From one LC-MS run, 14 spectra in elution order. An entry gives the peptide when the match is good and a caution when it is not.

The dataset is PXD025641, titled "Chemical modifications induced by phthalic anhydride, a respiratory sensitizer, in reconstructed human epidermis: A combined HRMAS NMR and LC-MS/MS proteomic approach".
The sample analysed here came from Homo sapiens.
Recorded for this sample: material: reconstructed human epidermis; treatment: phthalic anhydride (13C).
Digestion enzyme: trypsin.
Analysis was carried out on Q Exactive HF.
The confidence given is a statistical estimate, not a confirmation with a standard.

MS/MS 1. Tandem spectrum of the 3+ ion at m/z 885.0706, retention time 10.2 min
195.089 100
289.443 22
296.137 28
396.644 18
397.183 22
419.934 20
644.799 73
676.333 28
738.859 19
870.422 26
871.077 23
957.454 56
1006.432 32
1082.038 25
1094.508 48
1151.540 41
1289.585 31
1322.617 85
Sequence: HGTTHGQTADTTRHGHSGHGQSTQR at M+1
Assignment confidence: 0.60
Next best: HGTTHGQTGDTTRHAHSGHGQSTQR at M+1 (confidence 0.20); HGTTHGQ[Deamidated]TADTTRHGHSGHGQSTQR (confidence 0.10)
Observed mass: 2652.190 Da (M+1 peak)
Fragment ions (top candidate): 195.089 is b2, 296.137 is b3, 397.183 is b4, 644.799 is y12++, 676.333 is y6, 870.422 is y8, 957.454 is y9, 1006.432 is b10, 1094.508 is y10, 1151.540 is y11

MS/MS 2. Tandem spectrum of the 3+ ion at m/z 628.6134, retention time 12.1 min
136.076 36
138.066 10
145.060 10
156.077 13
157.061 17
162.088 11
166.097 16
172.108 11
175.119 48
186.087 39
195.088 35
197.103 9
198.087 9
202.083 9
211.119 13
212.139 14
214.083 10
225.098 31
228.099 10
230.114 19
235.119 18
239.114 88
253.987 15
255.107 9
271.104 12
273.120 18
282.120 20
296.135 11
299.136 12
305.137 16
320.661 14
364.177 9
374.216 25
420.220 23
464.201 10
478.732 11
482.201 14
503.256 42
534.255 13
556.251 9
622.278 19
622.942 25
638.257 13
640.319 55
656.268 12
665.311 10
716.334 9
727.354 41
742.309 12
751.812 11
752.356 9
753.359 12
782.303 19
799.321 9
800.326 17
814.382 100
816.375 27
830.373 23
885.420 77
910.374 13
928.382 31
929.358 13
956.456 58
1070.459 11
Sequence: HTQN[Deamidated]SSSGQAASSHEQAR
Assignment confidence: 0.90
Next best: HTQ[Deamidated]NSSSGQAASSHEQAR (confidence 0.10)
The fragments leave the site open.
Formula: C72H114N28O32
Precursor mass error: +1.6 ppm
Backbone bonds with an ion: 12 of 17
Protein's organism: Homo sapiens
Observed mass: 1882.818 Da
Stretches of unproven order: H1-T2, Q3-N4, S7-G8, Q16-A17
Fragment ions (top candidate): 145.060 is internal SG, 175.119 is y1, 186.087 is internal GQ, 197.103 is internal SH-CO, 211.119 is a2, 225.098 is internal SH, 230.114 is internal TQ, 239.114 is b2, 255.107 is internal SGQ-H2O, 273.120 is internal SGQ, 320.661 is y5++, 364.177 is y6++, 374.216 is y3, 478.732 is y9++, 482.201 is b4, 503.256 is y4, 534.255 is y10-NH3++, 622.942 is precursor-NH3+++, 638.257 is b6-H2O, 640.319 is y5, 656.268 is b6, 727.354 is y6, 782.303 is b8-H2O, 800.326 is b8, 814.382 is y7, 885.420 is y8, 910.374 is b9-H2O, 928.382 is b9, 956.456 is y9, 1070.459 is b11

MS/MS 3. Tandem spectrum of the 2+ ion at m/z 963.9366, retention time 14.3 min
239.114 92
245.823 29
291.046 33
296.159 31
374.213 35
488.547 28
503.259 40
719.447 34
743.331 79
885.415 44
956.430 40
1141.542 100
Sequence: HTESSSRGQ[Deamidated]AASSHEQAR
Assignment confidence: 0.30
Next best: HTESSSRGQAASSHEQAR at M+1 (confidence 0.25)
Either deamidation, or the instrument picked a heavier isotope.
Observed mass: 1925.859 Da
Fragment ions (top candidate): 239.114 is b2, 374.213 is y3, 503.259 is y4, 885.415 is y8

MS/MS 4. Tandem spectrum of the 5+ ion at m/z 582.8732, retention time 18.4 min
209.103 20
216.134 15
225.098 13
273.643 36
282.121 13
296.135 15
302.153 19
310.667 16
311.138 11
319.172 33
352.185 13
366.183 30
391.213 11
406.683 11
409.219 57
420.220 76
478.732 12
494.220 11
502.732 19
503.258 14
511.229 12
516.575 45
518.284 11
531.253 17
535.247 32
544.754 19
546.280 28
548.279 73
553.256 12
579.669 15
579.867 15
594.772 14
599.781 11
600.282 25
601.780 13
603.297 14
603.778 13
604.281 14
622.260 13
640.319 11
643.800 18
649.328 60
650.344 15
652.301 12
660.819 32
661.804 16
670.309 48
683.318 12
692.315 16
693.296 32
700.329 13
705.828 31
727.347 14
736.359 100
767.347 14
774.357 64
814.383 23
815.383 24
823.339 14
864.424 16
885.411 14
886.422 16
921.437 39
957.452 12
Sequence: HGTIHGQTGDTTRHAHSGHGQSTQTGSR at M+1
Assignment confidence: 0.95
Formula: C115H181N47O43
Backbone bonds with an ion: 19 of 27
Protein's organism: Homo sapiens
Observed mass: 2909.330 Da (M+1 peak)
Stretches of unproven order: H1-T3, T8-D10, S17-H19, G26-R28
Fragment ions: 209.103 is internal HA, 225.098 is internal HS, 273.643 is b5++, 282.121 is internal HSG, 296.135 is b3, 302.153 is b6++, 319.172 is y3, 366.183 is b7++, 391.213 is b4-H2O, 409.219 is b4, 420.220 is y4, 494.220 is b10-NH3++, 502.732 is b10++, 516.575 is y15+++, 518.284 is a5, 531.253 is y5-NH3, 546.280 is b5, 548.279 is y5, 553.256 is b11++, 594.772 is b12-H2O++, 601.780 is y12++, 603.297 is b6, 603.778 is b12++, 604.281 is b12++ M+1, 649.328 is y6, 670.309 is y13++, 705.828 is y14++, 736.359 is y7, 774.357 is y15++, 815.383 is b8-NH3, 864.424 is y8, 921.437 is y9

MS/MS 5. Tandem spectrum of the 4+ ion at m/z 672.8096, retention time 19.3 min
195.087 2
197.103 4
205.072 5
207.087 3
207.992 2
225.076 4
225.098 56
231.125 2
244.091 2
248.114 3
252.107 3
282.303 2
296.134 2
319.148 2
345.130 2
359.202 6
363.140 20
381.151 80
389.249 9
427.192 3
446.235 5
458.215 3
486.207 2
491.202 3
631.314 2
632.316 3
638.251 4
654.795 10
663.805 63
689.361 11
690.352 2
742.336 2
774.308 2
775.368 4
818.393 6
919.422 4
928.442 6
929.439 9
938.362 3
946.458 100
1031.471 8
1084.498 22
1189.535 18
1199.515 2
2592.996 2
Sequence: YGQHGSGSRQSSGHGRQGSGSGQSPSR at M+2
Assignment confidence: 0.80
Observed mass: 2687.209 Da (M+2 peak)
Fragment ions: 359.202 is y3, 446.235 is y4, 458.215 is a4, 486.207 is b4, 631.314 is y6, 632.316 is y6 M+1, 774.308 is b8, 775.368 is y8, 919.422 is y10

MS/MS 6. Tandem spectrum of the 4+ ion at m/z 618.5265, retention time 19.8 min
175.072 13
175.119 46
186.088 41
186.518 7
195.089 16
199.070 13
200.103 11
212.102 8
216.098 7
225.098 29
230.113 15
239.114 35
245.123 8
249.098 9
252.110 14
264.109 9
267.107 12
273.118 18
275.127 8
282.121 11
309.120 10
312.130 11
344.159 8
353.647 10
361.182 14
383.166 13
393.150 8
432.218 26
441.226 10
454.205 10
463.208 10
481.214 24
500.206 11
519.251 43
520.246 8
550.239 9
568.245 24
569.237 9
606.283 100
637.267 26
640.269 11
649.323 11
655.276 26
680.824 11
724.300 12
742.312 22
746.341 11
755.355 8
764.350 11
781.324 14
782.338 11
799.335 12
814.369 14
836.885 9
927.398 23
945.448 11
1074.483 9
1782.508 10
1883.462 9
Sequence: HTQNSSSGQAASSHEQ[Deamidated]ARSSAGER
Assignment confidence: 0.75
Next best: HTQNSSSGQ[Deamidated]AASSHEQARSSAGER (confidence 0.10)
Protein's organism: Homo sapiens
Observed mass: 2470.077 Da
Fragment ions (top candidate): 175.072 is internal SS, 175.119 is y1, 186.088 is internal GQ, 200.103 is internal QA, 212.102 is internal TQ-H2O, 216.098 is internal SAG, 225.098 is internal SH, 230.113 is internal TQ, 239.114 is b2, 249.098 is internal HE-H2O, 267.107 is internal HE, 273.118 is internal SGQ, 312.130 is internal SSH, 344.159 is y3-NH3, 361.182 is y3, 383.166 is internal ASSH, 432.218 is y4, 463.208 is b4-H2O, 481.214 is b4, 519.251 is y5, 550.239 is b5-H2O, 568.245 is b5, 606.283 is y6, 637.267 is b6-H2O, 655.276 is b6, 724.300 is b7-H2O, 742.312 is b7, 781.324 is b8-H2O, 799.335 is b8, 836.885 is y16++, 927.398 is b9, 1074.483 is y10-NH3

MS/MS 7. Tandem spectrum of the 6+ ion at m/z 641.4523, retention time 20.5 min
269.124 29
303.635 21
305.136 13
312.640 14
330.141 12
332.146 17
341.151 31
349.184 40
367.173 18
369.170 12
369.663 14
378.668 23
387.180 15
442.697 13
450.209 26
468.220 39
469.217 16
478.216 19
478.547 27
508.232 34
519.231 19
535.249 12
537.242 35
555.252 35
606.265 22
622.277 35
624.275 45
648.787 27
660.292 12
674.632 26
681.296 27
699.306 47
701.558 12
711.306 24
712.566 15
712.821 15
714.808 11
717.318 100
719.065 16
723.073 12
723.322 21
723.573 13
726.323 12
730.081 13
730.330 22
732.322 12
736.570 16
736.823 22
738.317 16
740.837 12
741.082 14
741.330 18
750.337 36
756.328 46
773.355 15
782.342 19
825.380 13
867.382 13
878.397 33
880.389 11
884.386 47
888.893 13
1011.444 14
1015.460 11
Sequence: HTQTSSGGQAASSHEQARSSAGERHGSHHQQSADSSR at M+2
Assignment confidence: 0.50
Next best: HTQTSSGGQAASSHEQ[Deamidated]ARSSAGERHGSHHQQSADSSR at M+1 (confidence 0.40)
Either deamidation, or the instrument picked a heavier isotope.
Protein's organism: Homo sapiens
Observed mass: 3842.670 Da (M+2 peak)
Fragment ions (top candidate): 269.124 is b5-H2O++, 312.640 is b6-H2O++, 330.141 is internal SGGQ, 341.151 is b7-H2O++, 349.184 is y3, 367.173 is b3, 369.663 is b8-H2O++, 378.668 is b8++, 442.697 is b9++, 450.209 is b4-H2O, 468.220 is b4, 478.216 is b10++, 478.547 is y13+++, 508.232 is y9++, 535.249 is y5, 537.242 is b5-H2O, 555.252 is b5, 622.277 is y6, 624.275 is b6-H2O, 648.787 is y12++, 660.292 is b14-H2O++, 681.296 is b7-H2O, 699.306 is b7, 717.318 is y13++, 732.322 is y7-H2O, 738.317 is b8-H2O, 750.337 is y7, 756.328 is b8, 878.397 is y8, 884.386 is b9, 1015.460 is y9

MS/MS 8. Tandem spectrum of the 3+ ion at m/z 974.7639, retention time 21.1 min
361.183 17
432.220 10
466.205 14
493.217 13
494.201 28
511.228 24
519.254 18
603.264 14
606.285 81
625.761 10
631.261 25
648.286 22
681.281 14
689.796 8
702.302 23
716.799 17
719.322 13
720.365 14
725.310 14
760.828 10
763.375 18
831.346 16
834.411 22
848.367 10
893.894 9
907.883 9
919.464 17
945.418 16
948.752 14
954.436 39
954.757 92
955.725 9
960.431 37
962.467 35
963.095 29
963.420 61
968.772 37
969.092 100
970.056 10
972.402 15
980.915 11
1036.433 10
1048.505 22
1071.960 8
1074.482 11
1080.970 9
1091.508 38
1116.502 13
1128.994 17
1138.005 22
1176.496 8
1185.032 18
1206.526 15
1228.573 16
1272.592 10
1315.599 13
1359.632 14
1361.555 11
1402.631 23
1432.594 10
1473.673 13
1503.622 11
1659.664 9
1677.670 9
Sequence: QSGTHHAENSSGGQAASSHEQAR[Deamidated]SSAGER
Assignment confidence: 0.90
Formula: C112H176N44O49
Precursor mass error: +2.3 ppm
Backbone bonds with an ion: 18 of 28
Protein's organism: Homo sapiens
Observed mass: 2921.270 Da
Stretches of unproven order: Q1-H5, N9-G13, G27-R29
Fragment ions: 361.183 is y3, 432.220 is y4, 466.205 is internal HEQA, 493.217 is b5-H2O, 494.201 is b5-NH3, 511.228 is b5, 519.254 is y5, 606.285 is y6, 625.761 is b13++, 631.261 is b6-NH3, 648.286 is b6, 681.281 is b14-NH3++, 689.796 is b14++, 702.302 is b7-NH3, 716.799 is b15-NH3++, 719.322 is b7, 725.310 is b15++, 760.828 is b16++, 763.375 is y7, 831.346 is b8-NH3, 834.411 is y8, 848.367 is b8, 907.883 is b19-NH3++, 962.467 is y9, 969.092 is precursor-NH3+++, 972.402 is b20-NH3++, 980.915 is b20++, 1036.433 is b21-NH3++, 1074.482 is y10-NH3, 1091.508 is y10, 1128.994 is y23-H2O++, 1138.005 is y23++, 1206.526 is y24++, 1228.573 is y11, 1315.599 is y12, 1361.555 is b14-NH3, 1402.631 is y13, 1432.594 is b15-NH3, 1473.673 is y14, 1503.622 is b16-NH3, 1677.670 is b18-NH3

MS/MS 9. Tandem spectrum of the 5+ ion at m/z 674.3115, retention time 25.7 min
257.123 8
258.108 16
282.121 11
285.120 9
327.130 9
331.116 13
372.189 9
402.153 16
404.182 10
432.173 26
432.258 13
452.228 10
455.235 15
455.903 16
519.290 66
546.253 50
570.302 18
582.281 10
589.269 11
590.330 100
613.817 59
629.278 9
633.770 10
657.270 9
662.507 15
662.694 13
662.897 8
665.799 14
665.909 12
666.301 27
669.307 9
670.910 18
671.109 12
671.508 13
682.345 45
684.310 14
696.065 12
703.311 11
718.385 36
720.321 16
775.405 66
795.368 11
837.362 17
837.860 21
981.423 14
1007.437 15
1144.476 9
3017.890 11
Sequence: SSAGERHGSHHQ[Deamidated]QSADSSRHSGIGHGQASSAVR at M+1
Assignment confidence: 0.45
Next best: SSAGERHGSHHQQ[Deamidated]SADSSRHSGIGHGQASSAVR at M+1 (confidence 0.40); SSAGERHGSHHQQSADSSRHSGIGHGQASSAVR at M+2 (confidence 0.05)
Either deamidation, or the instrument picked a heavier isotope.
Protein's organism: Homo sapiens
Observed mass: 3366.521 Da (M+1 peak)
Fragment ions (top candidate): 257.123 is internal GQA, 258.108 is internal Q[Deamidated]Q, 282.121 is internal HGS, 285.120 is b4-H2O, 404.182 is a5, 432.173 is b5, 432.258 is y4, 455.235 is y14+++, 519.290 is y5, 570.302 is y12++, 590.330 is y6, 613.817 is y13++, 682.345 is y14++, 718.385 is y7, 775.405 is y8, 837.362 is b16++, 837.860 is b16++ M+1

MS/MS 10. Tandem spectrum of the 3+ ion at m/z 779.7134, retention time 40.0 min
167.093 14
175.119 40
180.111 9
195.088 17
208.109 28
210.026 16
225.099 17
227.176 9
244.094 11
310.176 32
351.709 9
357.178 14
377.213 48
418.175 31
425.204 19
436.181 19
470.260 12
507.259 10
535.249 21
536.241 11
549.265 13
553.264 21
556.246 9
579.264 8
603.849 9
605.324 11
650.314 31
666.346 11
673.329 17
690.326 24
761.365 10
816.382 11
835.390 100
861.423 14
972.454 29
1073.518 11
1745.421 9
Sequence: QPGSTVHGRLETTHGQTGDTTR at M+1
Assignment confidence: 0.85
Formula: C94H154N34O36
Backbone bonds with an ion: 7 of 21
Protein's organism: Homo sapiens
Observed mass: 2336.118 Da (M+1 peak)
Stretches of unproven order: Q1-T12, G15-Q16, G18-D19
Fragment ions: 167.093 is internal HG-CO, 175.119 is y1, 195.088 is internal HG, 208.109 is b2-H2O, 377.213 is y3, 549.265 is y5, 553.264 is b6-NH3, 579.264 is y11-NH3++, 650.314 is y6, 690.326 is b7-NH3, 835.390 is y8, 972.454 is y9, 1073.518 is y10

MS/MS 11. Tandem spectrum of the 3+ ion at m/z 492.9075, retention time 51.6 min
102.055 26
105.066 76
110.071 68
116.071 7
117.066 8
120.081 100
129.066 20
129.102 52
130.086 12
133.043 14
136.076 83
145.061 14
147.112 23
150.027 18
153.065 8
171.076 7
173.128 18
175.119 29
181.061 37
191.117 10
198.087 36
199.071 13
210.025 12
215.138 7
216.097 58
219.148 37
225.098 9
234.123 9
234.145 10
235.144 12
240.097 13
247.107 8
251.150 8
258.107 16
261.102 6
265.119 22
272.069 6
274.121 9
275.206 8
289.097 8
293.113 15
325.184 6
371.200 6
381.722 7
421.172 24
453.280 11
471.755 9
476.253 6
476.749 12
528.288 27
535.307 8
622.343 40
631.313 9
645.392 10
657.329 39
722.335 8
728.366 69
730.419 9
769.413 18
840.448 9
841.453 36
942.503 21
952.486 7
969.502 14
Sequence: SQYEQLAEQN[Ammonia-loss]RK
Assignment confidence: 0.55
Next best: SQYEQLAEQ[Ammonia-loss]NRK (confidence 0.20)
The fragments leave the site open.
Observed mass: 1475.701 Da
Fragment ions (top candidate): 102.055 is E immonium, 129.102 is y1-H2O, 130.086 is y1-NH3, 136.076 is Y immonium, 147.112 is y1, 198.087 is b2-H2O, 199.071 is b2-NH3, 216.097 is b2, 421.172 is internal QYE, 476.253 is y8-H2O++, 476.749 is y8-NH3++, 528.288 is y4, 631.313 is y10++, 657.329 is y5, 728.366 is y6, 841.453 is y7, 952.486 is y8-NH3, 969.502 is y8

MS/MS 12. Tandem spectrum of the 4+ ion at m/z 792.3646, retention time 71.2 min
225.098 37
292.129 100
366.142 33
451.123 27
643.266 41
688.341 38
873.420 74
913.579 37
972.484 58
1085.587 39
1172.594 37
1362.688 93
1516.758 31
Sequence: HSGSHHHEASSWADSSRHSLVGQGQSSGPR at M+1
Assignment confidence: 0.60
Observed mass: 3165.429 Da (M+1 peak)
Fragment ions: 225.098 is b2, 643.266 is b6, 688.341 is y7, 873.420 is y9, 972.484 is y10, 1085.587 is y11, 1172.594 is y12

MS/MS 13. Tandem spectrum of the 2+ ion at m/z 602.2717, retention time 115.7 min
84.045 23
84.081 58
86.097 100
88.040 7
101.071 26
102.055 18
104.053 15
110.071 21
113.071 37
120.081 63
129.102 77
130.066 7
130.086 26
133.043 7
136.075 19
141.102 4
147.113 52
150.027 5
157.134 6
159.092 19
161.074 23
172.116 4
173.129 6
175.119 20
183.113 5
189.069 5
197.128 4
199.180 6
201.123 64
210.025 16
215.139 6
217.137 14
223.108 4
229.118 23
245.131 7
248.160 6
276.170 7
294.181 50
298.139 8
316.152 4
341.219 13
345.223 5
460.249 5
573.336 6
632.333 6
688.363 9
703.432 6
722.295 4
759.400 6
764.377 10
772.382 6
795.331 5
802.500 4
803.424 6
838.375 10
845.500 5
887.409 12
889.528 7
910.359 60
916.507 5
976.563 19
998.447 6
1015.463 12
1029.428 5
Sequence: GMQDLVEDFK and a sodium ion in place of a proton (+21.982 Da), position not fixed by the fragments
Assignment confidence: 0.90
Protein's organism: Homo sapiens
Observed mass: 1202.529 Da
Fragment ions: 84.045 is E-H2O immonium, 84.081 is K-NH3 immonium, 86.097 is L/I immonium, 88.040 is D immonium, 101.071 is Q immonium, 102.055 is E immonium, 104.053 is M immonium, 120.081 is F immonium, 129.102 is y1-H2O, 130.086 is y1-NH3, 147.113 is y1, 161.074 is a2, 189.069 is b2, 276.170 is y2-H2O, 294.181 is y2, 795.331 is b7, 887.409 is y7, 910.359 is b8, 998.447 is y8-NH3, 1015.463 is y8

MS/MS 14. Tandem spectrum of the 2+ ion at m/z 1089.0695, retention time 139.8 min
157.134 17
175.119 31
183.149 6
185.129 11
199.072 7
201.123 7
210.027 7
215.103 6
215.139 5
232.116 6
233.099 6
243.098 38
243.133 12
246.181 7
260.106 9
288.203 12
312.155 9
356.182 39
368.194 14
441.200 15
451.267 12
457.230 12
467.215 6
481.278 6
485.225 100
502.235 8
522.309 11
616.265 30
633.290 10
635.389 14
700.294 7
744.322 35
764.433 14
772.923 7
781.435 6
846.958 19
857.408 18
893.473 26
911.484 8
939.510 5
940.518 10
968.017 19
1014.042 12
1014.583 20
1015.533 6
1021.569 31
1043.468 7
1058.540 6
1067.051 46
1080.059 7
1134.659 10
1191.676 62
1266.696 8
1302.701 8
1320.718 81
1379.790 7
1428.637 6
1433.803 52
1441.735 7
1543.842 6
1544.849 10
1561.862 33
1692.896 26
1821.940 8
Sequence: [Delta:H(2)C(2)]-TDLEMQIEGLKEELAYLR
Assignment confidence: 0.90
Precursor mass error: +7.3 ppm
Backbone bonds with an ion: 16 of 17
Protein's organism: Homo sapiens
Observed mass: 2176.124 Da
Stretches of unproven order: T1-D2
Fragment ions: 157.134 is internal LA-CO, 175.119 is y1, 185.129 is internal LA, 215.103 is a2, 215.139 is internal LE-CO, 243.098 is b2, 243.133 is internal LE, 260.106 is internal MQ, 288.203 is y2, 356.182 is b3, 451.267 is y3, 457.230 is a4, 467.215 is b4-H2O, 485.225 is b4, 502.235 is internal LEMQ, 522.309 is y4, 616.265 is b5, 635.389 is y5, 744.322 is b6, 764.433 is y6, 772.923 is y13-NH3++, 781.435 is y13++, 846.958 is y14++, 857.408 is b7, 893.473 is y7, 911.484 is y15++, 968.017 is y16++, 1021.569 is y8, 1043.468 is b9, 1080.059 is precursor-H2O++, 1134.659 is y9, 1191.676 is y10, 1302.701 is y11-H2O, 1320.718 is y11, 1433.803 is y12, 1543.842 is y13-H2O, 1544.849 is y13-H2O M+1, 1561.862 is y13, 1692.896 is y14, 1821.940 is y15